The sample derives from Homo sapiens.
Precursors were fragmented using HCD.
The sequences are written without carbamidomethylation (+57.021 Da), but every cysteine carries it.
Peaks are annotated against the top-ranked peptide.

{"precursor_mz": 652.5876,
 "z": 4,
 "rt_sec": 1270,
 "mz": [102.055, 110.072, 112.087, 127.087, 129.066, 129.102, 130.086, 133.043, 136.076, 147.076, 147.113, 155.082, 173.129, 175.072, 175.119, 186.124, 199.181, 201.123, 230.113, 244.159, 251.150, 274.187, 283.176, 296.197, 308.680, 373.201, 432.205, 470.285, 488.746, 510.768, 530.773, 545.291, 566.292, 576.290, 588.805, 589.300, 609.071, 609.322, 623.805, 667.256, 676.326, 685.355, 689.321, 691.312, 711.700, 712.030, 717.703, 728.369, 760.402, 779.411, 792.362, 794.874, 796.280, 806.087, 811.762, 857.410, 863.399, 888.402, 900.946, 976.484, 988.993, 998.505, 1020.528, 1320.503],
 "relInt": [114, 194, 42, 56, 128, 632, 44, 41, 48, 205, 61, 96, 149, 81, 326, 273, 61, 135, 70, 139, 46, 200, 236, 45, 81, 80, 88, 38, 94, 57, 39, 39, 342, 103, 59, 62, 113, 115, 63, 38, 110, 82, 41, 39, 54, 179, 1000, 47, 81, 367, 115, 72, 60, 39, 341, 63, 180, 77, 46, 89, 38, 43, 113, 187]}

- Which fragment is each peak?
  y1 = 175.119; y4++ = 244.159; y5++ = 308.680; y6++ = 373.201; y9++ = 530.773; y10++ = 566.292; y11++ = 623.805; y12++ = 689.321; y15++ = 794.874; y17++ = 900.946; y19+++ = 685.355; y20+++ = 717.703; y21+++ = 760.402; y22+++ = 779.411; y23+++ = 811.762; y23++++ = 609.071; b2 = 175.072; y4-NH3 = 470.285; y6-NH3 = 728.369; y7-NH3 = 857.410; a2 = 147.076; int. PG-CO = 127.087; int. PG = 155.082; int. GK = 186.124; int. PGK = 283.176; imm. E = 102.055; imm. R-NH3 = 112.087; y23++++ 13C = 609.322

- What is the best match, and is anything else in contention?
  SSPGKPPRLVGGPMDASVEEEGVRR - 99%